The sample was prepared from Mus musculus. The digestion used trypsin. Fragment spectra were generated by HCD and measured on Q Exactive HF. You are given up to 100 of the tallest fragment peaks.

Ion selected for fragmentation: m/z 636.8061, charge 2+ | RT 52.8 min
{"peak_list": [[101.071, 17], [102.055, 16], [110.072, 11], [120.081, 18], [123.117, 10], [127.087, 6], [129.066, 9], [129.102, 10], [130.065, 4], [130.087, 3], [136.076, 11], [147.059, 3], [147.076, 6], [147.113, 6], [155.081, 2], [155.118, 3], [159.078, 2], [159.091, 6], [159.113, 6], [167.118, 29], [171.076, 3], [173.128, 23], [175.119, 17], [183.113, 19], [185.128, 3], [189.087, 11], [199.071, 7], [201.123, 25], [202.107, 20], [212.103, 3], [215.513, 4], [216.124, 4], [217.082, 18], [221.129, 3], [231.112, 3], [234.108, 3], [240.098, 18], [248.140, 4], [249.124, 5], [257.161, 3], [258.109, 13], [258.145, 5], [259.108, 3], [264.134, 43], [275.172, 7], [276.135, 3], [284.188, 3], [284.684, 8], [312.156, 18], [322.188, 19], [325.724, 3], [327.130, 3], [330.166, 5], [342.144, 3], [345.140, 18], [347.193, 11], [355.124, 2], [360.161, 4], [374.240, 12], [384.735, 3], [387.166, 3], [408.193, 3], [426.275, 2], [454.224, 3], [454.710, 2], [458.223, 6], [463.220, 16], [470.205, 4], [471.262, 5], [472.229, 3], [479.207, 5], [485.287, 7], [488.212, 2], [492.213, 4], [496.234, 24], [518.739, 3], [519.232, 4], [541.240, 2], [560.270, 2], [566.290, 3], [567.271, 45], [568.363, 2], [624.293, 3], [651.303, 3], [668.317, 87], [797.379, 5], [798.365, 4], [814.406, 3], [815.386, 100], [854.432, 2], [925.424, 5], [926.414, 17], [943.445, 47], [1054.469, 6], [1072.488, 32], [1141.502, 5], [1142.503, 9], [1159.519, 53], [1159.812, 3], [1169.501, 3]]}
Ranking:
#1 ISEQFSAM[Carbamidomethyl]FR [medium, 75%]
#2 other [very low, 25%]
Marked peaks: 101.071: Imm-Q | 102.055: Imm-E | 120.081: Imm-F | 159.078: SA internal | 173.128: a2 | 175.119: y1 | 183.113: b2-18 | 189.087: SE-28 internal | 199.071: SE-18 internal | 201.123: b2 | 217.082: SE internal | 240.098: EQ-18 internal | 248.140: QF-28 internal | 258.109: EQ internal | 276.135: QF internal | 312.156: b3-18 | 322.188: y2 | 327.130: SEQ-18 internal | 330.166: b3 | 345.140: SEQ internal | 408.193: y6^2 | 458.223: b4 | 463.220: y7-18^2 | 472.229: y7^2 | 668.317: y5 | 797.379: y6-18 | 798.365: y6-17 | 815.386: y6 | 926.414: y7-17 | 943.445: y7 | 1054.469: y8-18 | 1072.488: y8 | 1141.502: y9-18 | 1142.503: y9-17 | 1159.519: y9